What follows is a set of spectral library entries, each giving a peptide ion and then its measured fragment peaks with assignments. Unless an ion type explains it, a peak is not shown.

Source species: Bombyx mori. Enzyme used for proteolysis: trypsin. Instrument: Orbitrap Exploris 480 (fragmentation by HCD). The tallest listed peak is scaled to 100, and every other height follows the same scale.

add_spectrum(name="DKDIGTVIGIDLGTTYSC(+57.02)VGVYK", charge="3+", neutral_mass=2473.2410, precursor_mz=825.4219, ms2=[(171.113,26.9,"int(IG)"),(201.124,40.4,"int(TV)"),(226.120,22.9,"b2-H2O"),(229.118,23.7,"int(DI)"),(244.130,17.8,"b2"),(286.141,43.0,"int(DIG)"),(310.177,71.4,"y2"),(359.157,34.2,"b3"),(371.232,15.8,"int(IGTV)"),(399.227,28.8,"int(IGID)"),(466.267,62.2,"y4"),(472.241,24.5,"b4"),(612.301,15.3,"b6-H2O"),(630.313,19.8,"b6"),(711.370,28.4,"b7-H2O"),(725.369,35.5,"y6"),(729.379,64.1,"b7"),(812.400,100.0,"y7"),(842.464,33.4,"b8"),(875.448,17.3,"b17++"),(899.491,38.3,"b9"),(975.464,81.5,"y8"),(1012.578,15.7,"b10"),(1076.512,52.4,"y9"),(1127.599,60.4,"b11"),(1177.561,27.5,"y10"),(1216.574,30.4,"y11-H2O"),(1234.582,59.1,"y11"),(1462.700,14.7,"y13")])
Estimated confidence: very strong, 99%

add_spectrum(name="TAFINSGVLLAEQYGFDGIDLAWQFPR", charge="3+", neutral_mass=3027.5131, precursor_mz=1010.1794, ms2=[(240.099,12.5,"int(EQ-H2O)"),(255.146,13.2,"y2-NH3"),(258.110,12.0,"int(EQ)"),(272.173,71.2,"y2"),(320.164,48.5,"b3"),(358.173,10.4,"int(NSGV)"),(419.242,60.4,"y3"),(433.245,11.4,"b4"),(483.193,10.6,"int(YGFD)"),(530.273,10.2,"y4-NH3"),(547.301,55.2,"y4"),(716.348,13.8,"y5-NH3"),(733.384,90.4,"y5"),(772.404,11.8,"b8-H2O"),(773.393,23.9,"b8-NH3"),(790.414,24.4,"b8"),(804.420,72.1,"y6"),(886.476,21.1,"b9-NH3"),(903.506,17.8,"b9"),(917.505,51.7,"y7"),(1016.577,13.3,"b10"),(1032.531,100.0,"y8"),(1145.615,17.3,"y9"),(1202.637,61.9,"y10"),(1317.662,45.3,"y11"),(1464.734,17.0,"y12"),(1465.744,19.7,"y12 isotope"),(1521.751,53.9,"y13")])
Estimated confidence: very strong, 99%